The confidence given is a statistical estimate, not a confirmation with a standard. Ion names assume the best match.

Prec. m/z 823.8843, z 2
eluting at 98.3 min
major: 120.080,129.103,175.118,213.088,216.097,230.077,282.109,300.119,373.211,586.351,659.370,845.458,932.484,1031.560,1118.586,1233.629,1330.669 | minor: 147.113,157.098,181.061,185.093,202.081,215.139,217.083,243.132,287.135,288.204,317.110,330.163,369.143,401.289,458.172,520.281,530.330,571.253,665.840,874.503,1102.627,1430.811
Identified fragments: y1 +R 175.118, y2 +L 288.204, y3 +L 401.289, y4 +E 530.330, y5 +E 659.370, y6 +W 845.458, y7 +S 932.484, y8 +V 1031.560, y9 +S 1118.586, y10 +D 1233.629, y11 +P 1330.669, y11(2+) 665.840, b2 +DN 230.077, b3 +S 317.110, a2 202.081, internal SP-CO 157.098, internal SP 185.093, internal PD 213.088, internal EL-CO 215.139, internal EL 243.132, internal SPD-H2O 282.109, internal SPD 300.119
Top hit: DNSPDSVSWEELLR
Confidence: very high, 99%
PTMs: none; Calculated mass: 1645.7584 Da; Matched intensity: 63%; Bonds covered: 12 of 13; Precursor neutral mass: 1645.754 Da

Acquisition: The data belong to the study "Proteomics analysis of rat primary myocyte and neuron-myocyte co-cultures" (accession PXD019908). The sample was prepared from Rattus norvegicus. The sample: material: neonatal cardiomyocyte and sympathetic neuron co-culture cells; treatment: co-culture with sympathetic stellate neurons. Peptides were generated by digestion with trypsin. Acquisition was done on Q Exactive.